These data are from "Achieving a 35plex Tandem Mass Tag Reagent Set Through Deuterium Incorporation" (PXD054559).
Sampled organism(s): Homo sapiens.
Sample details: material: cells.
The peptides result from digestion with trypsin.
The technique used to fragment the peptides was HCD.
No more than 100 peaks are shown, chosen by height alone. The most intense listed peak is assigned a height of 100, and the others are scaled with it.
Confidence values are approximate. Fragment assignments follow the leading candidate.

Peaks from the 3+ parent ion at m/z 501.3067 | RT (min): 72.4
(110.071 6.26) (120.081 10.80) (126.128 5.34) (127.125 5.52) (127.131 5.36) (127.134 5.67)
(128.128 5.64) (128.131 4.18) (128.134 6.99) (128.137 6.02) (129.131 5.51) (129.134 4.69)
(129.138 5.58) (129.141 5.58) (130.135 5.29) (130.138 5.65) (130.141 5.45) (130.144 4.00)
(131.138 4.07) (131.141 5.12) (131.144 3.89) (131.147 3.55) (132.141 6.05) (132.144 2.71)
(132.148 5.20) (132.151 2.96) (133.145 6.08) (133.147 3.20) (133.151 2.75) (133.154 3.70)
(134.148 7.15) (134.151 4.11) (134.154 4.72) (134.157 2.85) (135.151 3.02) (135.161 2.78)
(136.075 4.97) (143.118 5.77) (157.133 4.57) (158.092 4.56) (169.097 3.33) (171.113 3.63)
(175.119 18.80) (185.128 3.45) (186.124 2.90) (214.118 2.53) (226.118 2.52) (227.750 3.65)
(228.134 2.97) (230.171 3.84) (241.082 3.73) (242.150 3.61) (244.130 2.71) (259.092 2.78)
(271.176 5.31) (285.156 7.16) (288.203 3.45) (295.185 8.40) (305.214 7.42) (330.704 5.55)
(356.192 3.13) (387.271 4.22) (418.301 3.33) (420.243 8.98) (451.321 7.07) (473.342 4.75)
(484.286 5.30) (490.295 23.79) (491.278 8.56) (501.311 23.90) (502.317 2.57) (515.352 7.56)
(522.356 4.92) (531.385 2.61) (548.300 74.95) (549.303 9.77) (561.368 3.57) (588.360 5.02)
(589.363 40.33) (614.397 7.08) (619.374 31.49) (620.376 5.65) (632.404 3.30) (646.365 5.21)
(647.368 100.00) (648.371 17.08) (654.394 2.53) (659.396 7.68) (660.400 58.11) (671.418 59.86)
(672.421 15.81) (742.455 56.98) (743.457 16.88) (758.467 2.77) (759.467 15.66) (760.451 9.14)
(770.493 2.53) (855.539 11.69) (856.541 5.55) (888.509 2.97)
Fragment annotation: {"175.119": "y1", "288.203": "y2", "387.271": "y3", "614.397": "y5", "671.418": "y6", "742.455": "y7", "855.539": "y8", "420.243": "b1", "491.278": "b2", "548.300": "b3", "647.368": "b4", "760.451": "b5", "888.509": "b7", "158.092": "y1-NH3", "271.176": "y2-NH3", "484.286": "y4-NH3", "654.394": "y6-NH3", "619.374": "a4", "143.118": "internal-GL-CO", "157.133": "internal-IA-CO", "171.113": "internal-GL", "185.128": "internal-IA", "186.124": "internal-NV-CO", "214.118": "internal-NV", "228.134": "internal-LN", "242.150": "internal-IAG", "285.156": "internal-GLN", "356.192": "internal-AGLN", "305.214": "tag ion", "126.128": "reporter ion", "127.125": "reporter ion", "127.131": "reporter ion", "127.134": "reporter ion", "128.128": "reporter ion", "128.131": "reporter ion", "128.134": "reporter ion", "128.137": "reporter ion", "129.131": "reporter ion", "129.134": "reporter ion", "129.138": "reporter ion", "129.141": "reporter ion", "130.135": "reporter ion", "130.138": "reporter ion", "130.141": "reporter ion", "130.144": "reporter ion", "131.138": "reporter ion", "131.141": "reporter ion", "131.144": "reporter ion", "131.147": "reporter ion", "132.141": "reporter ion", "132.144": "reporter ion", "132.148": "reporter ion", "132.151": "reporter ion", "133.145": "reporter ion", "133.147": "reporter ion", "133.151": "reporter ion", "133.154": "reporter ion", "134.148": "reporter ion", "134.151": "reporter ion", "134.154": "reporter ion", "134.157": "reporter ion", "135.151": "reporter ion", "135.161": "reporter ion", "549.303": "b3 13C", "620.376": "a4 13C", "648.371": "b4 13C", "672.421": "y6 13C", "743.457": "y7 13C", "856.541": "y8 13C"}
Leading candidate: (tmtpro)-DAGVIAGLNVLR
Match confidence: 99%
Other candidates: none
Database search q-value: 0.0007
Precursor neutral mass: 1500.898 Da
Order taken from the database: L8-N9